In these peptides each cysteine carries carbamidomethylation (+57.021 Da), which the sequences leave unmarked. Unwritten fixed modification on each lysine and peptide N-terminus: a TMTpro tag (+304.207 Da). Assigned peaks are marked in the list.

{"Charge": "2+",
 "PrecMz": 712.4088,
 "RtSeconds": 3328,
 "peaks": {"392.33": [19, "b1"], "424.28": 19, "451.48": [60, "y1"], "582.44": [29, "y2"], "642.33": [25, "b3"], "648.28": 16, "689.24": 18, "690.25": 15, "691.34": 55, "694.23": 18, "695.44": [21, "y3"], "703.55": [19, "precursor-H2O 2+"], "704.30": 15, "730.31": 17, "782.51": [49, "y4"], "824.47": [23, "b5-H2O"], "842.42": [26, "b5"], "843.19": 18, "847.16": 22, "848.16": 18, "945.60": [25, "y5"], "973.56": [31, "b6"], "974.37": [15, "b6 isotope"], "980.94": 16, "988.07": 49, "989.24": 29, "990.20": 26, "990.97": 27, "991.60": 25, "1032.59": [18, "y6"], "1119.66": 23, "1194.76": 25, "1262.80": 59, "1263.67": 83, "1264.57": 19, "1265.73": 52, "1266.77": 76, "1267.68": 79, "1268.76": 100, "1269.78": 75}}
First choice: SSYSLMK - 0.99
PTMs: only the fixed ones; Theoretical neutral mass: 1422.8038 Da; Intensity explained: 27%; From protein: Macrophage mannose receptor 1 (Mrc1, Q61830); Location: 1104-1110; Species: Mus musculus; Residues whose order the peaks leave open: none

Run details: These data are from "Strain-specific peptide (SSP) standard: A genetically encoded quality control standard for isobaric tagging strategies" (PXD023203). The sample was sourced from Mus musculus. Experimental condition: material: liver; mixed channels: liver from 8 mouse strains (129S1/SvImJ, A/J, C57BL/6J, CAST/EiJ, NOD/ShiLtJ, NZO/HlLtJ, PWK/PhJ, WSB/EiJ). Protease for the digest: trypsin. Acquired on Orbitrap Eclipse with CID. Expect fragment mass errors of up to 0.5 m/z.